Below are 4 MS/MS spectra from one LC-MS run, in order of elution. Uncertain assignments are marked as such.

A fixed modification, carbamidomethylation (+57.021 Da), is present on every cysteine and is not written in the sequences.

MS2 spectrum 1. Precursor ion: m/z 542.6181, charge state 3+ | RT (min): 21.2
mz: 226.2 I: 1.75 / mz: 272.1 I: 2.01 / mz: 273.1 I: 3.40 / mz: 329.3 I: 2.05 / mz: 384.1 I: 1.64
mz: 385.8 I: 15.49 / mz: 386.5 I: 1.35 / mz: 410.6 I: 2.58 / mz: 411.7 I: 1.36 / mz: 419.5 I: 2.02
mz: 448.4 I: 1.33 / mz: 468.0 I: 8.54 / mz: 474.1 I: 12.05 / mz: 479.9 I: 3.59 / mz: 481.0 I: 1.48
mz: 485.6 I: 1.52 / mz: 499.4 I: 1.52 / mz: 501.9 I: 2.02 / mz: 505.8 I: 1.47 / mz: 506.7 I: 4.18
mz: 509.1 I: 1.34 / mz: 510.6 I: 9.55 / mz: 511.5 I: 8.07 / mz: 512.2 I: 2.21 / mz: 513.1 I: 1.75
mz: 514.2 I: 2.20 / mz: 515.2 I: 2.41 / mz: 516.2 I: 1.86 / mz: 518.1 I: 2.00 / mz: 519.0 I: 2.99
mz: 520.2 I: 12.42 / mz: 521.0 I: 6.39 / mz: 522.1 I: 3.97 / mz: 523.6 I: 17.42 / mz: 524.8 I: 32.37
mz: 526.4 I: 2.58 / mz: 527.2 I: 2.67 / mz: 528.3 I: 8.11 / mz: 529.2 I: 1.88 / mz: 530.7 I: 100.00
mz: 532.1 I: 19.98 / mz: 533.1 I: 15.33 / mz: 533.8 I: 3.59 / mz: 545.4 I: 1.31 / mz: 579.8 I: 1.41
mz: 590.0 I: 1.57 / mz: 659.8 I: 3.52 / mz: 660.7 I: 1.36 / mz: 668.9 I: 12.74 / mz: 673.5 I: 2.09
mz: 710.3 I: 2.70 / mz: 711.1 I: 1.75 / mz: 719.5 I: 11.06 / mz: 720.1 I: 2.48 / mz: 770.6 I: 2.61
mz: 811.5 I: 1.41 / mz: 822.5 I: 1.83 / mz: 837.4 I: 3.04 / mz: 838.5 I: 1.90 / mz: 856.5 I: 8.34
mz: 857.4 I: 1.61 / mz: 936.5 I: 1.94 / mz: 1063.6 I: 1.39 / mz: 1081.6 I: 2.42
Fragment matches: none made
Best match: no peptide assigned
Precursor neutral mass: 1624.832 Da

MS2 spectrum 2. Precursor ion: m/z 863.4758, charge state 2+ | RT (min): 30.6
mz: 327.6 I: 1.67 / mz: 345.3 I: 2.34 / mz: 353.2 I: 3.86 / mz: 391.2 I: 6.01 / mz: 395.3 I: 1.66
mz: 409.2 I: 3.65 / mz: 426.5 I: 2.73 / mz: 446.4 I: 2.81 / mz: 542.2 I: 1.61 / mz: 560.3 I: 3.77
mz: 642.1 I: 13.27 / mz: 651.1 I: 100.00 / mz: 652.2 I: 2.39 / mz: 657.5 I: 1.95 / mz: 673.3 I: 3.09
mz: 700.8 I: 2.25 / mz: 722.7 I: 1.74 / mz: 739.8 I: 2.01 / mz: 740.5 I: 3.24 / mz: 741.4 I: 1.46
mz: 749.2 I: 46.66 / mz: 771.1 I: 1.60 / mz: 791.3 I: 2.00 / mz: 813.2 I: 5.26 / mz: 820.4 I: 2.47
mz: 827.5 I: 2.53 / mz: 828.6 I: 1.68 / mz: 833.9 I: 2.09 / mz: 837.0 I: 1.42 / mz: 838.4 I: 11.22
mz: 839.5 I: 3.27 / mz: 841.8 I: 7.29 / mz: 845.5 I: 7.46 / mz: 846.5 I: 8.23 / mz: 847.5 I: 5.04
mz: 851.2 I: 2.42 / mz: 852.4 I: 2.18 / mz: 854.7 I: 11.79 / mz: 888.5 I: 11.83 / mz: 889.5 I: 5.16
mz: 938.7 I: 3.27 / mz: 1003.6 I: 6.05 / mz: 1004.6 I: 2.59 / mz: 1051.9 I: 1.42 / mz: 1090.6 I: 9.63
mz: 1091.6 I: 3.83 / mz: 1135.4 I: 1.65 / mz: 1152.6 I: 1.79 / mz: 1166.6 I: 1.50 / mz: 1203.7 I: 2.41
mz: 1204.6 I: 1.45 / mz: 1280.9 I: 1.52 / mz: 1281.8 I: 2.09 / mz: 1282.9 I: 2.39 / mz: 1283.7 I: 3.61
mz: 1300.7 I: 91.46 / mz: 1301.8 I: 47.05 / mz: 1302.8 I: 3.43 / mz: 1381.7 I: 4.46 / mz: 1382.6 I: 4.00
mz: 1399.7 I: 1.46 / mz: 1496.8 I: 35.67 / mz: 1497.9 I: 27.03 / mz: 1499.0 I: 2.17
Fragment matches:
| m/z | ion |
|---|---|
| 345.3 | y3 +PTK |
| 446.4 | y4 +T |
| 560.3 | y5 +N |
| 673.3 | y6 +I |
| 888.5 | y8 +SQ |
| 1003.6 | y9 +D |
| 1090.6 | y10 +S |
| 1203.7 | y11 +L |
| 1300.7 | y12 +P |
| 651.1 | y12(2+) |
| 1496.8 | y14 +PV |
| 749.2 | y14(2+) |
| 813.2 | y15(2+) +K |
| 426.5 | b4 |
| 838.4 | b8 |
| 1283.7 | y12-NH3 |
| 642.1 | y12-H2O(2+) |
| 409.2 | b4-NH3 |
| 820.4 | b8-H2O |
| 854.7 | precursor-H2O(2+) |
| 839.5 | b8+i |
| 889.5 | y8+i |
| 1004.6 | y9+i |
| 1091.6 | y10+i |
| 1204.6 | y11+i |
| 1301.8 | y12+i |
| 1497.9 | y14+i |
Best match: TKPVPLSDSQINTPTK [0.99]
Precursor neutral mass: 1724.937 Da
Stretches of unproven order: P3-V4, S9-Q10, P14-K16

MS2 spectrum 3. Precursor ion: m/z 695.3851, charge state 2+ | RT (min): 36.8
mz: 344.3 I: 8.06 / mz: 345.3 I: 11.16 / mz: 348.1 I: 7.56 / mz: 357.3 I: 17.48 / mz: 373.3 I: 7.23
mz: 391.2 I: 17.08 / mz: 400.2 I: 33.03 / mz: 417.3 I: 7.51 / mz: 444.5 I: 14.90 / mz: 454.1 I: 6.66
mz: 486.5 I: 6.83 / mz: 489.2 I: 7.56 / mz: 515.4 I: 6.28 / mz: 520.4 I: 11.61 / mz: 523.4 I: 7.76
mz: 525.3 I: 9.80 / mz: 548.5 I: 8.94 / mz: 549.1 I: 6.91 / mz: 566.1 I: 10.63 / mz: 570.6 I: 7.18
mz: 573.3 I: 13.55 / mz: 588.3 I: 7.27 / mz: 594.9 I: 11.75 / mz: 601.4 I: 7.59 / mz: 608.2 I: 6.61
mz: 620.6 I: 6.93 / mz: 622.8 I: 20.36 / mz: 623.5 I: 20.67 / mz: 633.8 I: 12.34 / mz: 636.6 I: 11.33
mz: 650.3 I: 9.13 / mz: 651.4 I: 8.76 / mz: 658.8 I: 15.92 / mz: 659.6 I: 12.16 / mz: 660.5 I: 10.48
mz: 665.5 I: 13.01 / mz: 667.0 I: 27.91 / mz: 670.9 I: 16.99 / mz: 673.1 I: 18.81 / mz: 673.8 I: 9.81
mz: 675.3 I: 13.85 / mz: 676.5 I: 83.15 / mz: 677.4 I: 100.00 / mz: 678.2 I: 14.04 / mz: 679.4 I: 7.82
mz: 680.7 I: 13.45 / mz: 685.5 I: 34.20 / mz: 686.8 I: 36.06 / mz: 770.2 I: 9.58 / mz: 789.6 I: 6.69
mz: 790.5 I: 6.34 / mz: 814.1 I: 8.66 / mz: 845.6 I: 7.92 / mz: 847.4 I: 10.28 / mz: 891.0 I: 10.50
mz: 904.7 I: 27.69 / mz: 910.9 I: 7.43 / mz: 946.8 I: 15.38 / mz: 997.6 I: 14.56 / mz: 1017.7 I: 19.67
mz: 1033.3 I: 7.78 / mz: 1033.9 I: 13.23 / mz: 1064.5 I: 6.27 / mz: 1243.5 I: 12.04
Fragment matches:
| m/z | ion |
|---|---|
| 357.3 | y3 +PIK |
| 444.5 | y4 +S |
| 588.3 | y6 +SG |
| 675.3 | y7 +S |
| 904.7 | y9 +TQ |
| 1017.7 | y10 +I |
| 566.1 | y11(2+) +I |
| 601.4 | y12(2+) +A |
| 373.3 | b4 |
| 486.5 | b5 +I |
| 946.8 | b10 |
| 345.3 | a4 |
| 686.8 | precursor-H2O(2+) |
Best match: STAIITQSSGSPIK [0.99]
Precursor neutral mass: 1388.756 Da
Stretches of unproven order: S1-T2, T6-Q7, S9-G10, P12-K14

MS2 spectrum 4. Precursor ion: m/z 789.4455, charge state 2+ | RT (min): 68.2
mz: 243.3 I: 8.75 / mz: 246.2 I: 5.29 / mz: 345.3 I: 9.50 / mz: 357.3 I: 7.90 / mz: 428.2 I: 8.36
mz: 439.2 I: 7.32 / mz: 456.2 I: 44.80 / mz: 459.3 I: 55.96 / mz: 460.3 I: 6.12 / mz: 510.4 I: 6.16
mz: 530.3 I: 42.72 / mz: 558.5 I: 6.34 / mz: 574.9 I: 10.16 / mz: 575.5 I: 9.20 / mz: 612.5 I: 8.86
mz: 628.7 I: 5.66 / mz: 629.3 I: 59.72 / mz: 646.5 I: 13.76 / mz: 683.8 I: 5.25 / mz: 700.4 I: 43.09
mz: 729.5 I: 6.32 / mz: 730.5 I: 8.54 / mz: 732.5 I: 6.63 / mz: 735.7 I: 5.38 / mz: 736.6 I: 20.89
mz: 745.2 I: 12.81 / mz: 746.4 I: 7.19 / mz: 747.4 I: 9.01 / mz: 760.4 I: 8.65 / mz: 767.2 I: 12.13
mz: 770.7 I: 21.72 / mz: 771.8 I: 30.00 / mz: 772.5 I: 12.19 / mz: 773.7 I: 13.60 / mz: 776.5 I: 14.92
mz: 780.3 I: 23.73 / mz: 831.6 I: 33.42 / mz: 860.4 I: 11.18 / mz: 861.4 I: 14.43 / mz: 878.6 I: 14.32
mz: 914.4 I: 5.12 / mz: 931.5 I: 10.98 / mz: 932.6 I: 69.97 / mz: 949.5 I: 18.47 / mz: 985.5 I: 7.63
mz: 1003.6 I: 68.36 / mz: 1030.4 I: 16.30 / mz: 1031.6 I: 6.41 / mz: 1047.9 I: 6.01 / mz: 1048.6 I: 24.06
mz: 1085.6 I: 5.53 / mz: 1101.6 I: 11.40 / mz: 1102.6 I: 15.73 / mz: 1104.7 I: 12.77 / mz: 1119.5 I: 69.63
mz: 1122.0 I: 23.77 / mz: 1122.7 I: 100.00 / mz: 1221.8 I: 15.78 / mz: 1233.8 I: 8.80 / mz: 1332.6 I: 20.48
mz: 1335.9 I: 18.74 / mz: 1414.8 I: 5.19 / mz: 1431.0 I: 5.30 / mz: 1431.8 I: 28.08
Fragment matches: none made
Best match: unidentified
Precursor neutral mass: 1576.876 Da

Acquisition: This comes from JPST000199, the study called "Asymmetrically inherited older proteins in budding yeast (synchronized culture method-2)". Sampled organism(s): Saccharomyces cerevisiae. The study seeks yeast proteins whose older copies are preferentially retained by mother cells at division, which may contribute to replicative aging. Virgin G1 cells were grown through one synchronized cycle while newly synthesized proteins were labelled with stable-isotope amino acids; mother and daughter cells were then separated and their proteomes analysed in three datasets, each fractionated. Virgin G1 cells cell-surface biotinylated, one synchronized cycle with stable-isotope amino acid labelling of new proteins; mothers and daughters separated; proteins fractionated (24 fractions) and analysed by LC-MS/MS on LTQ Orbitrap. Sample conditions: run type: fraction series; material: daughter cells; time: one synchronized cell cycle from virgin G1 cells; fraction: 20. The enzyme used for digestion was trypsin. Instrument for these spectra: LTQ Orbitrap. Expect fragment mass errors of up to 0.5 m/z.